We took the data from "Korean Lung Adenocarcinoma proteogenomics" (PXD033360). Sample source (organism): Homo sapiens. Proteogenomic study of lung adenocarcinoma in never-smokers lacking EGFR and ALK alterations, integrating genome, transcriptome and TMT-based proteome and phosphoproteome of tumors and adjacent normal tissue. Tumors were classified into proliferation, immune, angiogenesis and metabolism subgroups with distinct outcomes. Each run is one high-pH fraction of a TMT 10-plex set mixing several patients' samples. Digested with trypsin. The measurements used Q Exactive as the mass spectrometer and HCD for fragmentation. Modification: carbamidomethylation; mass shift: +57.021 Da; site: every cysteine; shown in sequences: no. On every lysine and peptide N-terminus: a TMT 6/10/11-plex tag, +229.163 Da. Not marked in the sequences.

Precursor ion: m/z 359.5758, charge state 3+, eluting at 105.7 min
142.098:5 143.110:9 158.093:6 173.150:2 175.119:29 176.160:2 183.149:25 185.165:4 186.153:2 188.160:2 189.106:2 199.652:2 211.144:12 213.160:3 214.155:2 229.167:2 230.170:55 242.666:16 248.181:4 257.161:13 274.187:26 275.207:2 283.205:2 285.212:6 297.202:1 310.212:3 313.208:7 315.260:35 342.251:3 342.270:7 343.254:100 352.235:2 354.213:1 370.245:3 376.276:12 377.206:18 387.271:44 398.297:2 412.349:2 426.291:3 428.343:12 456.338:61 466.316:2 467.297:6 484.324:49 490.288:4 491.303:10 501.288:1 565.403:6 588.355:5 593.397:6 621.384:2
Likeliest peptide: IIHPIVR (prob. 0.99)
Modified residues: only the fixed ones
Formula: C48[13C]4H90N13[15N]O10
Calculated monoisotopic mass: 1075.7069 Da
Mass error: -1.2 ppm
Matched intensity: 81%
Protein: Serine/threonine-protein kinase mTOR (MTOR, P42345)
Position in protein: 1155-1161
Assignments: y1-17 at 158.093; y1 at 175.119; internal PI-28 at 183.149; internal IV-28 at 185.165; internal PI at 211.144; internal IV at 213.160; tag ion at 230.170; y4^2 at 242.666; y2-17 at 257.161; y2 at 274.187; b3^2 at 297.202; internal PIV at 310.212; a1 at 315.260; b1 at 343.254; y3-17 at 370.245; y3 at 387.271; a2 at 428.343; b2 at 456.338; y4-18 at 466.316; y4-17 at 467.297; y4 at 484.324; a3 at 565.403; b3 at 593.397; y5 at 621.384